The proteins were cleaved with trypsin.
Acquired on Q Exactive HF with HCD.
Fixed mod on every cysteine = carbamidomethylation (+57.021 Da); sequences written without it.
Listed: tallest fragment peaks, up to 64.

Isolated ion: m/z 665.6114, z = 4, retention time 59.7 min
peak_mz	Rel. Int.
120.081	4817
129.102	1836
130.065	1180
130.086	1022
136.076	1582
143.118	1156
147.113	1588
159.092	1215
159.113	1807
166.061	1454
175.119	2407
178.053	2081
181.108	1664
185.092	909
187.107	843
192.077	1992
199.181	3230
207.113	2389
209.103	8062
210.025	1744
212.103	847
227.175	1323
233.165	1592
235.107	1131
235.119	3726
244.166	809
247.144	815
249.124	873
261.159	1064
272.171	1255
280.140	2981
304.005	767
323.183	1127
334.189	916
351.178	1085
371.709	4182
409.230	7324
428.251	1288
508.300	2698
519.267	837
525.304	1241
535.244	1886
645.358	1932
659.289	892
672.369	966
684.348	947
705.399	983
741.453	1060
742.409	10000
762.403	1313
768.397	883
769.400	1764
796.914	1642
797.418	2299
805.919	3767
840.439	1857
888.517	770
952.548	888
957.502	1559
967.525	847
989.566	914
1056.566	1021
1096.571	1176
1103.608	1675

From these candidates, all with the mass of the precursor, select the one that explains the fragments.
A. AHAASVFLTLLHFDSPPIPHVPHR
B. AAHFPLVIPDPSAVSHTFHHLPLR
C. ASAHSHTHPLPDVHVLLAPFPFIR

Selected: A, AHAASVFLTLLHFDSPPIPHVPHR. Matched b and y ions: 18 for A, 3 for B and 2 for C.

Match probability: 0.99
Matched peaks:
742.409 y6
209.103 b2
409.230 y3
120.081 Imm-F
371.709 y6 2+
805.919 b15 2+
235.119 int(PH)
199.181 int(LL-CO)
280.140 b3
508.300 y4
175.119 y1
797.418 b15-H2O 2+ 13C
645.358 y5
159.113 int(SV-CO)
181.108 a2
796.914 b15-H2O 2+
233.165 int(FL-CO)
227.175 int(LL)
762.403 b14 2+
428.251 y7 2+
525.304 y9 2+
323.183 y5 2+
351.178 b4
261.159 int(FL)
672.369 b19 3+
684.348 b7
334.189 int(PHV)
185.092 int(SP)
952.548 y8
768.397 y13 2+
187.107 int(SV)
519.267 b6-H2O
247.144 int(VF)
Probable co-eluting peptide: IPNIYAIGDVVAGPM[+15.9949]LAHK, charge 3, m/z 665.70; its peaks: y1 147.113, y7 769.400, y8 840.439, b9 957.502, b10 1056.566